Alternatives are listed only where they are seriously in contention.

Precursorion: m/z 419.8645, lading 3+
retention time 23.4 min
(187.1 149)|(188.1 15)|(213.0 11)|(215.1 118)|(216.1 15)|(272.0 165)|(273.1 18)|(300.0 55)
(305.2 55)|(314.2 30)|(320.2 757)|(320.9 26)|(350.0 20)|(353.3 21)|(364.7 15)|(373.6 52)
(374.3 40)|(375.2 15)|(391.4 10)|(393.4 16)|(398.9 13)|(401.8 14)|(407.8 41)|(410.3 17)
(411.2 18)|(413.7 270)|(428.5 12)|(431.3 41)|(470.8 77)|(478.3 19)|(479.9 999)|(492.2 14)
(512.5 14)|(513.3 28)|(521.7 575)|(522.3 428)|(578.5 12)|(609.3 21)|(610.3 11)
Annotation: 479.9 y8++, 320.2 y8+++, 272.0 a3, 470.8 y8-H2O++, 305.2 y5++, 300.0 b3, 431.3 y7++, 609.3 y5
First choice: C[Pyro-carbamidomethyl]GVPDHPHLSR
Confidence in the match: 70%
Other possibilities: none
Observed mass: 1256.572 Da

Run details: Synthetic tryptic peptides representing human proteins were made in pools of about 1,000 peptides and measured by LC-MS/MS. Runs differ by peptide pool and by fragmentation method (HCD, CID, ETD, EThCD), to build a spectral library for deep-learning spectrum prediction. The fragmentation method was CID, and the measurements were made on Orbitrap Fusion ETD. The fragment scans are low resolution (about ±0.5 m/z). These are synthetic peptides, not a digest.